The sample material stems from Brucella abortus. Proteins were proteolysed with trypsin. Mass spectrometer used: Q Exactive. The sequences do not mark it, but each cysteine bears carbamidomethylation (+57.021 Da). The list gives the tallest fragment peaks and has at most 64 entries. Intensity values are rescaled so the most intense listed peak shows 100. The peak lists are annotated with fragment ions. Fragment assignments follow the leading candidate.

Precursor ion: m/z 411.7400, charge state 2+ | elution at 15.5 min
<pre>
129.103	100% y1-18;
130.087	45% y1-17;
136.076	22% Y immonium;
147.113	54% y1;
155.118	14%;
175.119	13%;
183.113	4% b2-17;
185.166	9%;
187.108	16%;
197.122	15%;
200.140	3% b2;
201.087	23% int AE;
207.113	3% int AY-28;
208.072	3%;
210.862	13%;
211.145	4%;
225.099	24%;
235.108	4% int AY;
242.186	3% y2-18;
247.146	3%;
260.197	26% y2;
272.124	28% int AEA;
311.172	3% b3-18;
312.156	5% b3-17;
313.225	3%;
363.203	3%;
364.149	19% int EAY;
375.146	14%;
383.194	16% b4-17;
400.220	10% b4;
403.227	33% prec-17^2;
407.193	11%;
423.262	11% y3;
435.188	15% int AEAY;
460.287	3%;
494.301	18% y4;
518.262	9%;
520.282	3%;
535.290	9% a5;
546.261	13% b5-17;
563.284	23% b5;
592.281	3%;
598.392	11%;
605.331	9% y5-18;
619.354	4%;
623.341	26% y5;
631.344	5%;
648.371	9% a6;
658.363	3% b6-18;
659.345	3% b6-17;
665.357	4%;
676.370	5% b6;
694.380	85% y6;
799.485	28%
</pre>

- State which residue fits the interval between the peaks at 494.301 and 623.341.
  The distance between the peaks is 129.040, which fits the residue mass of glutamate (E), 129.043.

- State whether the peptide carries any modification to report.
  Nope.

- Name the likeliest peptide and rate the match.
  KAEAYLK
Reliability: 99%

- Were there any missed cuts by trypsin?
  Missed after K1; count 1.

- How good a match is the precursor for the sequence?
  The deviation from the calculated m/z of 411.7396 is +0.9 ppm.